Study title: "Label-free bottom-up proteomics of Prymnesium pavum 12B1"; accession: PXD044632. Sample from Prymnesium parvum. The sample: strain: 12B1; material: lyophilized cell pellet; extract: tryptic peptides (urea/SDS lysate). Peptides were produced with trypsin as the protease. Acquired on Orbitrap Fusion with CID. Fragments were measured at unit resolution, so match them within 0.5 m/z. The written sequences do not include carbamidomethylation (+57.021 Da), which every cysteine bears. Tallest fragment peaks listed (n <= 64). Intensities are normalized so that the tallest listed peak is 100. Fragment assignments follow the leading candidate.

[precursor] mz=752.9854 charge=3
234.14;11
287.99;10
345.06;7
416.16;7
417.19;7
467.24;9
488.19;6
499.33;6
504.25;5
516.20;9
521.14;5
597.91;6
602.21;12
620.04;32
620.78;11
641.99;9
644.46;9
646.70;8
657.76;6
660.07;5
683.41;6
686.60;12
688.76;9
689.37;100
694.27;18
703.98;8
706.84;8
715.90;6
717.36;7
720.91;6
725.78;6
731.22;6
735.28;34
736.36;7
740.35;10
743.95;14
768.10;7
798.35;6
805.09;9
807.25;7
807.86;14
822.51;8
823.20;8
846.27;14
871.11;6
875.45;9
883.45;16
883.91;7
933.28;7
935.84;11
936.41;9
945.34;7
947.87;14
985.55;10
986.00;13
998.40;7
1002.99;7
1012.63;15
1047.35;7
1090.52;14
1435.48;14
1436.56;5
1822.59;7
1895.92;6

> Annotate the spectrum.
  694.27 y6
  883.45 b16^2
  1012.63 b18^2
  846.27 b8
  1435.48 b13
  947.87 b17^2
  1090.52 b10
  935.84 y16^2
  234.14 y2
  287.99 b3
  985.55 y17^2
  641.99 y11^2
  516.20 b5
  644.46 b6
  822.51 y7
  807.25 y14^2
  933.28 y8-H2O
  345.06 y3-H2O
  731.22 b7
  798.35 y14-H2O^2
  1436.56 b13 13C

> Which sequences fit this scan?
SAEVEKSDEDSEEKSDEESK (near certain, 99%)

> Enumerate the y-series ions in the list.
y2, y6, y7, y11, y14, y16 and y17.